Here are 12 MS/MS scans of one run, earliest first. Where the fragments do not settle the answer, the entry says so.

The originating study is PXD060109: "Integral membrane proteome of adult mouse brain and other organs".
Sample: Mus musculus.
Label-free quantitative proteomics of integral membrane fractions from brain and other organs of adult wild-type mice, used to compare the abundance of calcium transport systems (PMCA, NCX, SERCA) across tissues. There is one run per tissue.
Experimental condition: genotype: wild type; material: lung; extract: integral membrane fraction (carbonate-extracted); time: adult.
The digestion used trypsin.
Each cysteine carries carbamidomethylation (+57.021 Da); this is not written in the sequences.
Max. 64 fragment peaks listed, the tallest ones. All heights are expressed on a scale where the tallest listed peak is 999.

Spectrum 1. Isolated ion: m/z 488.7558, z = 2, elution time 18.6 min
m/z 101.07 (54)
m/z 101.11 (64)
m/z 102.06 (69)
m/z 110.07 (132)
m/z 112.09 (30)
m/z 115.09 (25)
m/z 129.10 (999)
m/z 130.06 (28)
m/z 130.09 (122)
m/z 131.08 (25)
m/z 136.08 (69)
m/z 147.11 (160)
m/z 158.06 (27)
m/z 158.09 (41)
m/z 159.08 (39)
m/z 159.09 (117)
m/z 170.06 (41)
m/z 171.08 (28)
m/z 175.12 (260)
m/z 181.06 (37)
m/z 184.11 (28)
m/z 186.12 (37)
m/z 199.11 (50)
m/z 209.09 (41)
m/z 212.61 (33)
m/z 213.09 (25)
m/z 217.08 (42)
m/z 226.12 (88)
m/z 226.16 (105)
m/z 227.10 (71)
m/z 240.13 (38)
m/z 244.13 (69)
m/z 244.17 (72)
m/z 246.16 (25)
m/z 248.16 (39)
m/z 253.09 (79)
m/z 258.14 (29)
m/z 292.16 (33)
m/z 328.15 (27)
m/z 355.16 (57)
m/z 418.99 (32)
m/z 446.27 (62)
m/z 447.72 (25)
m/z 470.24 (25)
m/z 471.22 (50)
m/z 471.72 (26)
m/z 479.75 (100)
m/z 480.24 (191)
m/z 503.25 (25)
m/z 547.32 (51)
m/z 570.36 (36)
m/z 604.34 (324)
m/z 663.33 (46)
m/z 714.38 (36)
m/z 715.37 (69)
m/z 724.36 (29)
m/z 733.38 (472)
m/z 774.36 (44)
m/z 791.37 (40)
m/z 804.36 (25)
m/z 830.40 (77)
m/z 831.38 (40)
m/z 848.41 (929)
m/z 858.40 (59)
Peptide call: KDEGTGTLR
Probability: 99%
Identified fragments: 848.41 (y8), 733.38 (y7), 604.34 (y6), 175.12 (y1), 480.24 (prec-NH3²⁺), 479.75 (prec-H2O²⁺), 226.12 (b2-H2O), 830.40 (y8-H2O), 227.10 (b2-NH3), 102.06 (imm E), 715.37 (y7-H2O), 244.13 (b2), 101.11 (a1), 446.27 (y4), 355.16 (b3-H2O), 547.32 (y5), 158.09 (y1-NH3), 831.38 (y8-NH3), 159.08 (GT internal), 112.09 (imm R-NH3), 131.08 (GT-CO internal)

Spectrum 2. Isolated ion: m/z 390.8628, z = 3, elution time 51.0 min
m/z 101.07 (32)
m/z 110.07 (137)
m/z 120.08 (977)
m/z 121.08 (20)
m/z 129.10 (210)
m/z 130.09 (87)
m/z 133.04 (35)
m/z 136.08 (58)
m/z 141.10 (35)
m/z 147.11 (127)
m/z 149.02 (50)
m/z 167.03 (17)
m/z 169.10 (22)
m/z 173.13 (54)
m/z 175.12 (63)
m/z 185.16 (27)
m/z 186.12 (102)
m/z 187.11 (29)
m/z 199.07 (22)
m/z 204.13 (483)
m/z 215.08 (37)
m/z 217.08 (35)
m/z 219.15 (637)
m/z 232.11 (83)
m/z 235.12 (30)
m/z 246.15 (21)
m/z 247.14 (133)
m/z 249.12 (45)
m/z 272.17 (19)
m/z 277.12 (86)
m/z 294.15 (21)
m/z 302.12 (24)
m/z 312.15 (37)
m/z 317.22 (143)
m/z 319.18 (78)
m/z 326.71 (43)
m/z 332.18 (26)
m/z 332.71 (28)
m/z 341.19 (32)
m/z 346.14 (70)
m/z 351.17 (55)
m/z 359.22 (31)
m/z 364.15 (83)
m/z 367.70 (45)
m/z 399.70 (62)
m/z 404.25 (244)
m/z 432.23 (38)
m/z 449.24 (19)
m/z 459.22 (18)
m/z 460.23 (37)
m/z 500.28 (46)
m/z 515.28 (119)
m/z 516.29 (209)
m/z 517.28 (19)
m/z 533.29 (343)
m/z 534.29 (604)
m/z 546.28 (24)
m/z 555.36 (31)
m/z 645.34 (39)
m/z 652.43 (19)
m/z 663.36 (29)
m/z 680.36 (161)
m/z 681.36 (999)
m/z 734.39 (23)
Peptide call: CVLPHM[Oxidation]IER
Probability: 55%
Not ruled out: ESDPIRGPDGK (prob. 15%)
Another sequence also explains some of the peaks.
Identified fragments, assuming the first: 110.07 (imm H), 232.11 (a2), 319.18 (y5-CH4SO²⁺), 175.12 (y1), 399.70 (y6²⁺), 351.17 (y5²⁺), 500.28 (y4-CH4SO), 367.70 (y6-CH4SO²⁺), 133.04 (a1), 734.39 (y6-CH4SO)

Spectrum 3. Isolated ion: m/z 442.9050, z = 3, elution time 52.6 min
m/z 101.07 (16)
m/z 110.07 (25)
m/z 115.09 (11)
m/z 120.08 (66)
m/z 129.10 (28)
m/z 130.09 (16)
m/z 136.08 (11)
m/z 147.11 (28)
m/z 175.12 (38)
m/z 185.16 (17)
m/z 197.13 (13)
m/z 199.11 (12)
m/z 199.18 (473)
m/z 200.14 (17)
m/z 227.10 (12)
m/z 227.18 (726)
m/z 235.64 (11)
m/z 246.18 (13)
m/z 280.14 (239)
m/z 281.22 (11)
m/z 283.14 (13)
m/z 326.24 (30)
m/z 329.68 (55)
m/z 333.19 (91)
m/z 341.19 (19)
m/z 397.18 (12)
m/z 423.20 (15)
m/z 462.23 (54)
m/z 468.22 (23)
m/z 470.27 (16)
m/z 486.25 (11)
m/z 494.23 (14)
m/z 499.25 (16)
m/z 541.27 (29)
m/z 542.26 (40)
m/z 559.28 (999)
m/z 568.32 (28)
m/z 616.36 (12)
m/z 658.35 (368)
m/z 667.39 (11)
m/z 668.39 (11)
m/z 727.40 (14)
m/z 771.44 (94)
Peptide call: ASGPGAAAQIQEVK
Probability: 60%
Identified fragments: 129.10 (y1-H2O), 147.11 (y1), 470.27 (y9-H2O²⁺), 101.07 (imm Q), 130.09 (y1-NH3), 423.20 (b6-H2O), 727.40 (y6-NH3), 494.23 (b7-H2O), 246.18 (y2), 616.36 (y5), 486.25 (y4-NH3)
Likely also present: TSHAAPAATSGFVGAVGHK/4 at m/z 442.23, with 341.19 (y3), 397.18 (b4), 468.22 (b5), 568.32 (y6), 667.39 (y7)

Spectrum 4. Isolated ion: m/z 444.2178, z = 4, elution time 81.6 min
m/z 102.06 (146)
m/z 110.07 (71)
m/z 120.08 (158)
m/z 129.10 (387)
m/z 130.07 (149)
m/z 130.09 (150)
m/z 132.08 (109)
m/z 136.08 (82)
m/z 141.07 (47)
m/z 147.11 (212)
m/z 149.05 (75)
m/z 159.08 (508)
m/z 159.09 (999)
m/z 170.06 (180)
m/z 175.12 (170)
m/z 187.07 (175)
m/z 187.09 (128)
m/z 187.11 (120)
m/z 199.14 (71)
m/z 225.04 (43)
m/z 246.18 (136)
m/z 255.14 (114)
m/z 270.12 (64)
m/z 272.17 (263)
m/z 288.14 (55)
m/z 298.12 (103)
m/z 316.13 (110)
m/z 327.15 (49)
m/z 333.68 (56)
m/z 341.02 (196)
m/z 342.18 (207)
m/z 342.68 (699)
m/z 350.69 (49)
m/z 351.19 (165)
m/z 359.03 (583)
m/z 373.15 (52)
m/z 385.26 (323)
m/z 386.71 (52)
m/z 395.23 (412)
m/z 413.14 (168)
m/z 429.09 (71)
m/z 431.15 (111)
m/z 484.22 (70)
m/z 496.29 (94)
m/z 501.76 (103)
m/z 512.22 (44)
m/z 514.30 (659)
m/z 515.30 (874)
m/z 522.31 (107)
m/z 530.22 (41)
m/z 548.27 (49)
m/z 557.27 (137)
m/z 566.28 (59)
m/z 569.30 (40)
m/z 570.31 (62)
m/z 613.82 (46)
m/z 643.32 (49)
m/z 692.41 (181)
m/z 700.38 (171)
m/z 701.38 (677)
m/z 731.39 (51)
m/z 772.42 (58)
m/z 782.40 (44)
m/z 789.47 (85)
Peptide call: EWDVLETECHSLKK
Probability: 99%
Identified fragments: 159.09 (imm W), 129.10 (y1-H2O), 147.11 (y1), 413.14 (b3-H2O), 130.09 (y1-NH3), 102.06 (a1), 557.27 (y9-H2O²⁺), 431.15 (b3), 316.13 (b2), 298.12 (b2-H2O), 501.76 (y8²⁺), 110.07 (imm H), 566.28 (y9²⁺), 772.42 (y6), 288.14 (a2), 386.71 (y6²⁺), 613.82 (y10-H2O²⁺), 512.22 (b4-H2O), 530.22 (b4)
Likely also present: DAWEIPR/2 at m/z 443.72, with 175.12 (y1), 187.07 (b2), 272.17 (y2), 373.15 (b3), 385.26 (y3), 514.30 (y4), 700.38 (y5)

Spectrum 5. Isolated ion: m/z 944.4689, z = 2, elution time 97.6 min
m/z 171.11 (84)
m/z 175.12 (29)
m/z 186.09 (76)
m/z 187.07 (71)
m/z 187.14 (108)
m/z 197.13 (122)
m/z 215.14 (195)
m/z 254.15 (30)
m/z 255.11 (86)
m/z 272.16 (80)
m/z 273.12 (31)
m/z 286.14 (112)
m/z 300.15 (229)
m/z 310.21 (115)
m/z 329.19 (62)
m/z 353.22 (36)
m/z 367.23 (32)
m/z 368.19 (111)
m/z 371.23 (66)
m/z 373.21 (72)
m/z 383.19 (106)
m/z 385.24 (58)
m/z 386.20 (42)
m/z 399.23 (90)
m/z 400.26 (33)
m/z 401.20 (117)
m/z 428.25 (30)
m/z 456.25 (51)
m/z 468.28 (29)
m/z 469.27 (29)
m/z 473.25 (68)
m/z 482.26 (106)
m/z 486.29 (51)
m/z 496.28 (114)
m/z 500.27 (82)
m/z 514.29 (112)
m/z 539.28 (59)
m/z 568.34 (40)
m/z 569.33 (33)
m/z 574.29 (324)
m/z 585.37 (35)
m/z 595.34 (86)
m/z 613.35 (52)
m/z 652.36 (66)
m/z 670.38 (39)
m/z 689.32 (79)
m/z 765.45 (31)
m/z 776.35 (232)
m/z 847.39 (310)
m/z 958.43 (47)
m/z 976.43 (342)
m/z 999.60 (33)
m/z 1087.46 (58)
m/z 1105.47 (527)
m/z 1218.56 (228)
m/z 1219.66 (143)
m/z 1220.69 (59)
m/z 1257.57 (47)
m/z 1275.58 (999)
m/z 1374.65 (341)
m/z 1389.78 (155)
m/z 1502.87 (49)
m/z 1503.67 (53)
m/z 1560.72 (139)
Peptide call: LTLGEVGLEEASDTGSGPR
Probability: 99%
Identified fragments: 1275.58 (y13), 1105.47 (y11), 976.43 (y10), 1374.65 (y14), 574.29 (y6), 847.39 (y9), 776.35 (y8), 300.15 (LGE internal), 1218.56 (y12), 215.14 (b2), 1560.72 (y16), 197.13 (b2-H2O), 401.20 (TLGE internal), 310.21 (b3-H2O), 496.28 (b5-H2O), 286.14 (GEV internal), 514.29 (b5), 187.14 (a2), 399.23 (LGEV internal), 595.34 (b6-H2O), 171.11 (LG internal), 272.16 (TLG internal), 689.32 (y7), 187.07 (GE internal), 473.25 (y5), 652.36 (b7-H2O), 329.19 (y3), 1087.46 (y11-H2O), 385.24 (b4), 613.35 (b6), 486.29 (a5), 1257.57 (y13-H2O), 958.43 (y10-H2O), 670.38 (b7), 367.23 (b4-H2O), 765.45 (b8-H2O), 254.15 (TLG-H2O internal), 175.12 (y1)

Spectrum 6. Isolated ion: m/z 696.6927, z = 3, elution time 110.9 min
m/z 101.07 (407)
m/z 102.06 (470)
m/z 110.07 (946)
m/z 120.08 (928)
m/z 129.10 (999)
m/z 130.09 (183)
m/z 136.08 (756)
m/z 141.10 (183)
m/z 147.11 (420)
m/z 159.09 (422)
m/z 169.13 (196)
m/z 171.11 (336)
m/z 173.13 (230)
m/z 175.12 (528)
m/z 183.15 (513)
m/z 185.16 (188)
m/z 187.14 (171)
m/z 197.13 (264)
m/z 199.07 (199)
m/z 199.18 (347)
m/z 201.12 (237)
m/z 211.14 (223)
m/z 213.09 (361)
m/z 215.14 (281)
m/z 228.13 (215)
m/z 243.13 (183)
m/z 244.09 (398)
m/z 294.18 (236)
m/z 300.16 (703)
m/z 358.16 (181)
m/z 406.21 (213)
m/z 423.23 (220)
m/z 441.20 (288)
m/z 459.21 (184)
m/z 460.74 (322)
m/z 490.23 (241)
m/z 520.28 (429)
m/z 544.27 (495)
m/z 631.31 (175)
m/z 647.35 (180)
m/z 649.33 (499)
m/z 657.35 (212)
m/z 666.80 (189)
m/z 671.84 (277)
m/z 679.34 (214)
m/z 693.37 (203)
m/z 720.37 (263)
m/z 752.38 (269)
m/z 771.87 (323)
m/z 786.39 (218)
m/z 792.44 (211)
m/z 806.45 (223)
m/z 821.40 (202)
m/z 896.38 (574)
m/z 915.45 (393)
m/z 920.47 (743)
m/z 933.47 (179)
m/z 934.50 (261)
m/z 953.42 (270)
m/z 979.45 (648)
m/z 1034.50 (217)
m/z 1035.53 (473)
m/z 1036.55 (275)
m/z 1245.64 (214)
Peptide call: VSGPPPNPPPIDPASLEEFK
Probability: 90%
Identified fragments: 129.10 (y1-H2O), 120.08 (imm F), 920.47 (y8), 649.33 (b7), 102.06 (imm E), 520.28 (PPPID internal), 147.11 (y1), 460.74 (y8²⁺), 671.84 (y12²⁺), 1036.55 (b11-NH3), 752.38 (y6), 720.37 (y13²⁺), 294.18 (y2), 423.23 (y3), 1245.64 (y11), 406.21 (PPPN internal), 459.21 (SLEE internal), 130.09 (y1-NH3), 647.35 (y5-H2O), 631.31 (b7-H2O)

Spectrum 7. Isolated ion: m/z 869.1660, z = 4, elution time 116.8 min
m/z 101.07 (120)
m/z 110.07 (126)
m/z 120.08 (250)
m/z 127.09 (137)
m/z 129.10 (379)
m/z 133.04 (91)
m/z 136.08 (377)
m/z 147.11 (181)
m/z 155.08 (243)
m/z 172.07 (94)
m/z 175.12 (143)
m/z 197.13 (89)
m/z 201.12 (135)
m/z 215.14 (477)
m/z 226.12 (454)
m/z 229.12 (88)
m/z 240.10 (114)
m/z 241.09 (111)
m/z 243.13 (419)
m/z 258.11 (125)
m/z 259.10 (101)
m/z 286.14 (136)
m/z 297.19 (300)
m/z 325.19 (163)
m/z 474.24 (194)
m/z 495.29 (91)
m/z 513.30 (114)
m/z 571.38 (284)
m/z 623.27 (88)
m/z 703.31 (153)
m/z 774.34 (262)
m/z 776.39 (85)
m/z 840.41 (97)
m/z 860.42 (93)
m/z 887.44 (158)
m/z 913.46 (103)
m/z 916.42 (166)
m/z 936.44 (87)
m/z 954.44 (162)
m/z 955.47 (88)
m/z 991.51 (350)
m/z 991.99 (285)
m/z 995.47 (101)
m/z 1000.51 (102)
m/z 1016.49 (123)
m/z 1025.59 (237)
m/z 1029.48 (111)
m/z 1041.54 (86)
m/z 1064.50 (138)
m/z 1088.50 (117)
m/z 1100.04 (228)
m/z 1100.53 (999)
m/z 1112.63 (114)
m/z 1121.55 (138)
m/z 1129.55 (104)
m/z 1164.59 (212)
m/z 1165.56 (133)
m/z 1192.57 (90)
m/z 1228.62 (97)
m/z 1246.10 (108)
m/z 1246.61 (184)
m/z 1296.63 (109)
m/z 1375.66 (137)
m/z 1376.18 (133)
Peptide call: LEEQLNDLTELHQNEM[Oxidation]TNLKQELASMEEK
Probability: 90%
Identified fragments: 215.14 (a2), 243.13 (b2), 129.10 (y1-H2O), 147.11 (y1), 916.42 (y23³⁺), 954.44 (y24³⁺), 1064.50 (y9), 110.07 (imm H), 101.07 (imm Q), 1088.50 (y18²⁺), 840.41 (y21³⁺), 1192.57 (y10), 623.27 (y5), 955.47 (b8), 936.44 (y8)

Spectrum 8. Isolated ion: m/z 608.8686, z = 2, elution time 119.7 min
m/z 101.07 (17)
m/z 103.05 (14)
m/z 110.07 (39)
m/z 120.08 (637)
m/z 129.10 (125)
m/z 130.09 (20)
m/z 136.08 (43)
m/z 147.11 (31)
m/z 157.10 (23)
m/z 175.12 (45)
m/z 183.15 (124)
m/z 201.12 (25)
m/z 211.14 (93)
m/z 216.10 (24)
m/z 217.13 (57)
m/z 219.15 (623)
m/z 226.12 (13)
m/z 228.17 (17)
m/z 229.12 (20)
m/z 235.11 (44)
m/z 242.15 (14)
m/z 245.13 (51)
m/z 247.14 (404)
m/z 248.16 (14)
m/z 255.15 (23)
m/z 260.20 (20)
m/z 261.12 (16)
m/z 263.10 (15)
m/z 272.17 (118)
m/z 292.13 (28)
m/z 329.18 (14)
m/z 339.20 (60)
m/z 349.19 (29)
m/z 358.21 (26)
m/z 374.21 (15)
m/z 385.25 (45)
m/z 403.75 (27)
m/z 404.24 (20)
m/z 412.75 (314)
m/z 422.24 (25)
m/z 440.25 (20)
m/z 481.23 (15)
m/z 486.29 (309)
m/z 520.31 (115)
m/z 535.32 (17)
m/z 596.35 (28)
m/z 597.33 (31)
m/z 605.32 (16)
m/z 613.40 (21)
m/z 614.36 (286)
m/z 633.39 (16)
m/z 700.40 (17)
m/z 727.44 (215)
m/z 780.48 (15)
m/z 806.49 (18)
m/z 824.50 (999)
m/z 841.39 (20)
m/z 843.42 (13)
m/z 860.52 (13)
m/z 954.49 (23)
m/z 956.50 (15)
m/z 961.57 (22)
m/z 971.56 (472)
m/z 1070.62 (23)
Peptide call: GVVTNLIPYLK
Probability: 90%
Identified fragments: 129.10 (a2), 520.31 (y4), 339.20 (b4-H2O), 136.08 (imm Y), 147.11 (y1), 157.10 (b2), 1070.62 (b10), 961.57 (y8), 130.09 (y1-NH3), 260.20 (y2), 228.17 (a3), 633.39 (y5), 860.52 (y7)
Likely also present: FVFPLQTIPR/2 at m/z 609.36, with 175.12 (y1), 247.14 (b2), 272.17 (y2), 385.25 (y3), 614.36 (y5), 727.44 (y6), 824.50 (y7), 971.56 (y8)

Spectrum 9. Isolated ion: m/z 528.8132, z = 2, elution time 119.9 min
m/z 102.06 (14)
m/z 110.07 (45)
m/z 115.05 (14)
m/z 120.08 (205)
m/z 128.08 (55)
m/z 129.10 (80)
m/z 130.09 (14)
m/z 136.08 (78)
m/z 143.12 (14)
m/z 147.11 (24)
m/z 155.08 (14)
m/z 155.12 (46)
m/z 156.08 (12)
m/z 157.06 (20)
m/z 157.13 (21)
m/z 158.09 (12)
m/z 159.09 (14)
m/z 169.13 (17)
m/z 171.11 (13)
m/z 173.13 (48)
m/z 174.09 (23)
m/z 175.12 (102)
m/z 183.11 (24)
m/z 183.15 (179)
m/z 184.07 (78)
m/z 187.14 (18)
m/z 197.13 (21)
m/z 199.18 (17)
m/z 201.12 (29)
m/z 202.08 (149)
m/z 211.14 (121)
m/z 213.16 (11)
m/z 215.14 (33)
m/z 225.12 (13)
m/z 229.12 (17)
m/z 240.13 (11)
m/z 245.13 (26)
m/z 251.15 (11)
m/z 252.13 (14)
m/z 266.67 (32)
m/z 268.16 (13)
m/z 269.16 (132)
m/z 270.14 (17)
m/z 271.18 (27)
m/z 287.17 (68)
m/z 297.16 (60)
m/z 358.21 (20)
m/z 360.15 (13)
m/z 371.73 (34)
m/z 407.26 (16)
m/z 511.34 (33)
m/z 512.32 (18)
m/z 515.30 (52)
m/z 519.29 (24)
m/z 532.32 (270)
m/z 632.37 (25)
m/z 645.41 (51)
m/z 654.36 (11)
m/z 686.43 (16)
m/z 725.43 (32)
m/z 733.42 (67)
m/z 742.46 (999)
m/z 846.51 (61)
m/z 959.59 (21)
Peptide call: GGSLPLPFLR
Probability: 99%
Identified fragments: 742.46 (y6), 532.32 (y4), 120.08 (imm F), 183.15 (LP-CO internal), 202.08 (b3), 211.14 (LP internal), 175.12 (y1), 184.07 (b3-H2O), 297.16 (b4-H2O), 515.30 (y4-NH3), 645.41 (y5), 173.13 (SL-CO internal), 371.73 (y6²⁺), 725.43 (y6-NH3), 201.12 (SL internal), 271.18 (y2-NH3), 245.13 (PF internal), 183.11 (SL-H2O internal), 174.09 (a3), 358.21 (LPF internal), 115.05 (b2), 158.09 (y1-NH3)

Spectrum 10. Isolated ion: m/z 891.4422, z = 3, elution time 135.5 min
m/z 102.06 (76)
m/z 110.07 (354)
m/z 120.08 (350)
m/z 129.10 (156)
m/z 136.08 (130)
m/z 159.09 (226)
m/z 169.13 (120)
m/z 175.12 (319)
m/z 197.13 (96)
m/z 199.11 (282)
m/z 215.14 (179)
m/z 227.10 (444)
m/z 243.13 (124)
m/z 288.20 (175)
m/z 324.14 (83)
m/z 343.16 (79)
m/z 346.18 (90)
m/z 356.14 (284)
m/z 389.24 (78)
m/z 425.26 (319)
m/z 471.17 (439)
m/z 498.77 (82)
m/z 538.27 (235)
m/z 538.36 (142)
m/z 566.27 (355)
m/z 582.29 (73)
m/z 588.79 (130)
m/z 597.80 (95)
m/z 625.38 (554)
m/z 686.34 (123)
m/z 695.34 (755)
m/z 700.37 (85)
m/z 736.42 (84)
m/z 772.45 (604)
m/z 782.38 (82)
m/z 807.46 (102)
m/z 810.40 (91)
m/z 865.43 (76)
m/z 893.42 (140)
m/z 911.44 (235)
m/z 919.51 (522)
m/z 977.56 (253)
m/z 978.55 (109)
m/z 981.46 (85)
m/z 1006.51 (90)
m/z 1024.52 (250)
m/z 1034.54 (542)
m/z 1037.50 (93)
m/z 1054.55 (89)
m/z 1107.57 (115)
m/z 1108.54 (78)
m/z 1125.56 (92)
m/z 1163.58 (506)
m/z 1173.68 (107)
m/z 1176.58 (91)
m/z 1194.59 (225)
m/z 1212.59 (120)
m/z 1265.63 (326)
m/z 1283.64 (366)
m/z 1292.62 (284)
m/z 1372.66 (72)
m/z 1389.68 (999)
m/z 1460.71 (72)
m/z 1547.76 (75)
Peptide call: LEWHPFTLTSAPEEDFFSIHIR
Probability: 99%
Identified fragments: 1389.68 (y11), 695.34 (y11²⁺), 772.45 (y6), 625.38 (y5), 1034.54 (y8), 919.51 (y7), 1163.58 (y9), 227.10 (PE internal), 471.17 (PEED internal), 1283.64 (b11), 566.27 (b4), 110.07 (imm H), 120.08 (imm F), 1265.63 (b11-H2O), 175.12 (y1), 425.26 (y3), 356.14 (PEE internal), 1292.62 (y10), 199.11 (PE-CO internal), 1024.52 (b8), 911.44 (b7), 159.09 (imm W), 1194.59 (b10-H2O), 215.14 (a2), 288.20 (y2), 243.13 (b2), 686.34 (y11-H2O²⁺), 1212.59 (b10), 1107.57 (b9-H2O), 597.80 (b10-H2O²⁺), 1125.56 (b9), 346.18 (PFT internal), 1006.51 (b8-H2O), 324.14 (WH internal), 102.06 (imm E), 1547.76 (y13), 582.29 (y9²⁺), 1372.66 (y11-NH3), 1460.71 (y12)

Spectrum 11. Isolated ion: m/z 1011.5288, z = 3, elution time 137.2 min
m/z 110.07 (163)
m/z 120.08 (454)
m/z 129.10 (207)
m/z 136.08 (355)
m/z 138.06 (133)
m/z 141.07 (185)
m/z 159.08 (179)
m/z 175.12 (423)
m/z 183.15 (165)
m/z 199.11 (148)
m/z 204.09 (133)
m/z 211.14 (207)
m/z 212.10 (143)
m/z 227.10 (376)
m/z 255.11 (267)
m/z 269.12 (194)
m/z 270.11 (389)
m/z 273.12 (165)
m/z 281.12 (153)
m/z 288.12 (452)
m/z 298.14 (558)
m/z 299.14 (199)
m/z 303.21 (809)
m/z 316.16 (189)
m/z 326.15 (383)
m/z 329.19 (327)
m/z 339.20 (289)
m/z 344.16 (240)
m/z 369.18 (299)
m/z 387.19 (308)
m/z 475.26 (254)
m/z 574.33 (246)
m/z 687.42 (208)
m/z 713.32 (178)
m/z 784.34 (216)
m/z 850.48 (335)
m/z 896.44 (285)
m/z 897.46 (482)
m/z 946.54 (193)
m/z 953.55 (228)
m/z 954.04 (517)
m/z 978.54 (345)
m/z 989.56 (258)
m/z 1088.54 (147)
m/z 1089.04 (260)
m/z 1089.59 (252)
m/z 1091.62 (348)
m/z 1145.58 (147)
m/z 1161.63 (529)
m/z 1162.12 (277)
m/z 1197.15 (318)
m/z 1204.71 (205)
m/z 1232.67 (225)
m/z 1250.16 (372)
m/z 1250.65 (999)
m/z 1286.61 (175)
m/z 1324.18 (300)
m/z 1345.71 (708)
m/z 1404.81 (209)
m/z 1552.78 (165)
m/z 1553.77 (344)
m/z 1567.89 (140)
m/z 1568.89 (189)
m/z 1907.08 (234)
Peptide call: AGGSAPEAAGSAEAPLQYSLLLQYLVGDKR
Probability: 90%
Identified fragments: 303.21 (y2), 298.14 (APE internal), 954.04 (y16²⁺ 13C), 288.12 (SAE internal), 175.12 (y1), 270.11 (SAE-H2O internal), 326.15 (b5-H2O), 136.08 (imm Y), 1091.62 (y9), 978.54 (y8), 850.48 (y7), 369.18 (APEA internal), 339.20 (PLQ internal), 255.11 (b4-H2O), 475.26 (y4), 574.33 (y5), 344.16 (b5), 953.55 (y16²⁺), 1404.81 (y12), 687.42 (y6), 1204.71 (y10), 1568.89 (y13 13C), 316.16 (a5), 273.12 (b4), 1567.89 (y13)

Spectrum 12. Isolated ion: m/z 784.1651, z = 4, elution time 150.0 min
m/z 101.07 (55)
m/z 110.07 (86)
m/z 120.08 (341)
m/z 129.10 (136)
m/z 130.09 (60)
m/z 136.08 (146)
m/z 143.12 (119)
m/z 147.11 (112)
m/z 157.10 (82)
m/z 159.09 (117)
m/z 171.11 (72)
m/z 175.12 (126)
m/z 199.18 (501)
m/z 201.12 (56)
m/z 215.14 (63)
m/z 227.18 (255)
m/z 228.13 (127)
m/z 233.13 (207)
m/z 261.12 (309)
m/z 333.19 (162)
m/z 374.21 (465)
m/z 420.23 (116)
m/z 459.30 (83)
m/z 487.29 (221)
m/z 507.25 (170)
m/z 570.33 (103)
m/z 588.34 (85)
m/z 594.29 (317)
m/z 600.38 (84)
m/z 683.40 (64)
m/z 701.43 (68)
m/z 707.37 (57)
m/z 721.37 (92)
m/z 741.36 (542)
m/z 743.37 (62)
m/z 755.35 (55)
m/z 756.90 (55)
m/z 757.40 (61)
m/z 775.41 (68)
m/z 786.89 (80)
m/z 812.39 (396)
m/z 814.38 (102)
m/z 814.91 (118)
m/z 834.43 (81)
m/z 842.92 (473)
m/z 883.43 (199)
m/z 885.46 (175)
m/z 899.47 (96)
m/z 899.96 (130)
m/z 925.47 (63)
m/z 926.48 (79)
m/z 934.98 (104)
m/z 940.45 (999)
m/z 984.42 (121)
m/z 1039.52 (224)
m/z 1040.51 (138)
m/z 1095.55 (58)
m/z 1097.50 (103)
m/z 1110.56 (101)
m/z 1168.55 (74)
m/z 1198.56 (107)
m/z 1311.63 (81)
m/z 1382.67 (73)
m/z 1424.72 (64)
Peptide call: LLPYLITLGDAVHNFADGLAVGAAFSSSWK
Probability: 90%
Identified fragments: 940.45 (y9), 741.36 (y6), 199.18 (a2), 374.21 (LPY internal), 812.39 (y7), 120.08 (imm F), 594.29 (y5), 261.12 (PY internal), 227.18 (b2), 1039.52 (y10), 487.29 (b4), 233.13 (PY-CO internal), 883.43 (y8), 507.25 (y4), 333.19 (y2), 136.08 (imm Y), 129.10 (y1-H2O), 228.13 (AVG internal), 143.12 (LG-CO internal), 159.09 (imm W), 420.23 (y3), 147.11 (y1), 1110.56 (y11), 110.07 (imm H), 588.34 (PYLIT internal), 600.38 (b5), 459.30 (a4), 157.10 (VG internal), 171.11 (LG internal), 701.43 (PYLITL internal), 215.14 (IT internal), 130.09 (y1-NH3)